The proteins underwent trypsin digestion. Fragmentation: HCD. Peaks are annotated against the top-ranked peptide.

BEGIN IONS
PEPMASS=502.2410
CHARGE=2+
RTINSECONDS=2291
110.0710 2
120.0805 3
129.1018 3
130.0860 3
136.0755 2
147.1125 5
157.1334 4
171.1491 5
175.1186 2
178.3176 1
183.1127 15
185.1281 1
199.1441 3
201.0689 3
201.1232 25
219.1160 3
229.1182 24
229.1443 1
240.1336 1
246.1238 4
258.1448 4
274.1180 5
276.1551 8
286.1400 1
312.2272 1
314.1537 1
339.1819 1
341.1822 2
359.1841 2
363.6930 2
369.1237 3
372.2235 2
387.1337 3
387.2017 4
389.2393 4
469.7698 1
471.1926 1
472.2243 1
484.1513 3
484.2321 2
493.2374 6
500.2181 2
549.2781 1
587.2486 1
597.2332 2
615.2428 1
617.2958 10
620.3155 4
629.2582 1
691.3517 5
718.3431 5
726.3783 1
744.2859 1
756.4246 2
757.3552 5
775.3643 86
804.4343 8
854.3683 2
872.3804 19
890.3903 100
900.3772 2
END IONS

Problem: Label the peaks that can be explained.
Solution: 147.1125 (y1 +K), 276.1551 (y2 +E), 389.2393 (y3 +I), 617.2958 (y4 +C[Nethylmaleimide]), 718.3431 (y5 +T), 775.3643 (y6 +G), 890.3903 (y7 +D), 229.1182 (b2 +LD), 286.1400 (b3 +G), 615.2428 (b5 +TC[Nethylmaleimide]), 129.1018 (y1-18), 130.0860 (y1-17), 757.3552 (y6-18), 872.3804 (y7-18), 597.2332 (b5-18), 201.1232 (a2), 258.1448 (a3), 587.2486 (a5), 493.2374 (parent-18^2), 369.1237 (int GTC[Nethylmaleimide]-18), 387.1337 (int GTC[Nethylmaleimide]), 471.1926 (int C[Nethylmaleimide]IE), 500.2181 (int GTC[Nethylmaleimide]I)

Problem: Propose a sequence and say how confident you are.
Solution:
1. LDGTC[Nethylmaleimide]IEK [0.99]

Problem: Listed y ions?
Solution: y1, y2, y3, y4, y5, y6 and y7.

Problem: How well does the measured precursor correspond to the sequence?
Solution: The calculated value is m/z 502.2419, and the resulting error is -1.7 ppm.

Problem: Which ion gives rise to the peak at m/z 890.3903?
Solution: The peak at m/z 890.3903 is the ion y7, which here means the last 7 residues (DGTCIEK), charge 1+.